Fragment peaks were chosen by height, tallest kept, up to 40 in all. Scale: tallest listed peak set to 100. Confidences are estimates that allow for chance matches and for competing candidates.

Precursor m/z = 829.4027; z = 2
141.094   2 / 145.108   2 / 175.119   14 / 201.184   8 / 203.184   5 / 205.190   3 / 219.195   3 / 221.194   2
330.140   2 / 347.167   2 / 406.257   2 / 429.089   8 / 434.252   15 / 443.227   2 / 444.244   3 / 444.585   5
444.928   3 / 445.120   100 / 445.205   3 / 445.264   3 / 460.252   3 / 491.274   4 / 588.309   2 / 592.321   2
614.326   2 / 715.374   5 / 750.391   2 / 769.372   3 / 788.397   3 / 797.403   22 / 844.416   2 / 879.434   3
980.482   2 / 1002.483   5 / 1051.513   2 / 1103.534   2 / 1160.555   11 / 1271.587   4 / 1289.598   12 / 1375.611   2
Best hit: [iTRAQ8plex]-EGTGTETAM[Oxidation]IGDR - 99%
Modifications: an iTRAQ 8-plex tag on the N-terminus and oxidation on M9
Molecular formula: C59[13C]7H112N19[15N]O27S
Monoisotopic mass: 1656.7932 Da
Precursor mass error: -1.4 ppm
Share of listed intensity explained: 37%
Bond coverage: 10 of 12
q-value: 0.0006
Precursor neutral mass: 1656.791 Da
Peak annotations: 175.119 y1, 347.167 y3, 460.252 y4, 434.252 b1, 491.274 b2, 592.321 b3, 750.391 b5, 879.434 b6, 980.482 b7, 1051.513 b8, 330.140 y3-NH3, 443.227 y4-NH3, 614.326 y6-CH4SO, 715.374 y7-CH4SO, 844.416 y8-CH4SO, 1002.483 y10-CH4SO, 1103.534 y11-CH4SO, 1160.555 y12-CH4SO, 406.257 a1, 797.403 precursor-CH4SO^2+

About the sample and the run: The biological source of the sample is Rattus rattus. The sample: material: INS-1E insulinoma cells; strain: INS-1E. Enzyme: trypsin. Acquired on LTQ Orbitrap Velos with HCD.